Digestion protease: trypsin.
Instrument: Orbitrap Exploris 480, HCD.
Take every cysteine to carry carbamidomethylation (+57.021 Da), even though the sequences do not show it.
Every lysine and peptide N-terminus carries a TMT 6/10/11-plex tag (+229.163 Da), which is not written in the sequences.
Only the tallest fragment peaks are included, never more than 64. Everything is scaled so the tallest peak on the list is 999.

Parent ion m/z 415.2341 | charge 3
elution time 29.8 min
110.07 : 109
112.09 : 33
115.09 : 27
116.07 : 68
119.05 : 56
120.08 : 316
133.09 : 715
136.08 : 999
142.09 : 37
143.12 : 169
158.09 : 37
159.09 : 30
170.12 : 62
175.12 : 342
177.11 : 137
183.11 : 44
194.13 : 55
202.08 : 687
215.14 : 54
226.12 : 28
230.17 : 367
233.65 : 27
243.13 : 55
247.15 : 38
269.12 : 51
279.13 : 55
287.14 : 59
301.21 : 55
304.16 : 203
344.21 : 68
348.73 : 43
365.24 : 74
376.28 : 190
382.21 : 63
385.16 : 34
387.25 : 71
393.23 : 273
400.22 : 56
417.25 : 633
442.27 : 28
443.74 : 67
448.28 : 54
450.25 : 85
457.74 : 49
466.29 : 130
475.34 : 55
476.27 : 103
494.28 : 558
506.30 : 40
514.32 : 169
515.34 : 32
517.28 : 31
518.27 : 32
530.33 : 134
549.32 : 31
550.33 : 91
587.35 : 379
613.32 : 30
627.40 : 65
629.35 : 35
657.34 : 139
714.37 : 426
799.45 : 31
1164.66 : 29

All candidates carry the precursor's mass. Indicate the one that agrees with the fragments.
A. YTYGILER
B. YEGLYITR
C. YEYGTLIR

Selected: A, YTYGILER. Count of matched b and y ions: 9 for A, 2 for B and 2 for C.

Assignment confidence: 0.99
Peak assignments: 175.12: y(1) +R, 304.16: y(2) +E, 417.25: y(3) +L, 530.33: y(4) +I, 587.35: y(5) +G, 393.23: b(1) +Y, 494.28: b(2) +T, 657.34: b(3) +Y, 714.37: b(4) +G, 158.09: y(1)-17, 287.14: y(2)-17, 400.22: y(3)-17, 476.27: b(2)-18, 365.24: a(1), 466.29: a(2), 629.35: a(3), 215.14: internal LE-28, 243.13: internal LE, 112.09: imm R-17, 136.08: imm Y, 230.17: cleaved tag